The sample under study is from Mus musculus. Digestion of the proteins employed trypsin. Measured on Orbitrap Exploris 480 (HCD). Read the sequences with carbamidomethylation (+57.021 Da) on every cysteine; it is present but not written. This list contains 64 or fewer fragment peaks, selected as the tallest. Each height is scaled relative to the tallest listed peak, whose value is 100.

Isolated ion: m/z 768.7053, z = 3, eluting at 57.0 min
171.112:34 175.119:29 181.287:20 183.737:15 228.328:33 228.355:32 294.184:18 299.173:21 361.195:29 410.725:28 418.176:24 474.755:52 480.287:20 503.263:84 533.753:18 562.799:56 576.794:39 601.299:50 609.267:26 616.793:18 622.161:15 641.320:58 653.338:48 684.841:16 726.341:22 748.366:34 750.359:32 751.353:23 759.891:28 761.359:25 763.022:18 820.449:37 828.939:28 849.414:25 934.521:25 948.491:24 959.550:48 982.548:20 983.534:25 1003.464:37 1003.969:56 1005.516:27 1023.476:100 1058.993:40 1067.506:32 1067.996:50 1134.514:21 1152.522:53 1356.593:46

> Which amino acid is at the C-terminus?
Lysine (K)

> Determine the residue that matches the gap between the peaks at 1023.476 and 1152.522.
They sit 129.046 apart, and that matches glutamate (E) (residue mass 129.043).

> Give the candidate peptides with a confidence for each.
- AVQHREVQGFESSTFSGYFK: 99%

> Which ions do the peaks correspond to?
y2 294.18
y5 601.30
y6 748.37
y7 849.41
y9 1023.48
y10 1152.52
y12 1356.59
y17^2+ 1003.46
y18^2+ 1067.51
b2 171.11
b3 299.17
b6^2+ 361.20
b7 820.45
b7^2+ 410.73
b8 948.49
b8^2+ 474.76
b9 1005.52
b9^2+ 503.26
b10^2+ 576.79
b11^2+ 641.32
b12^2+ 684.84
y10-H2O 1134.51
y18-NH3^2+ 1058.99
prec-NH3^3+ 763.02
y17^2+ M+1 1003.97

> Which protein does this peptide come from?
Gelsolin (Gsn, P13020), residues 141 to 160.

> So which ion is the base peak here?
m/z 1023.476 is labelled y9, which refers to the last 9 residues (SSTFSGYFK), charge 1+.

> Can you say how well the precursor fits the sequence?
The deviation from the calculated m/z of 768.7063 is -1.3 ppm.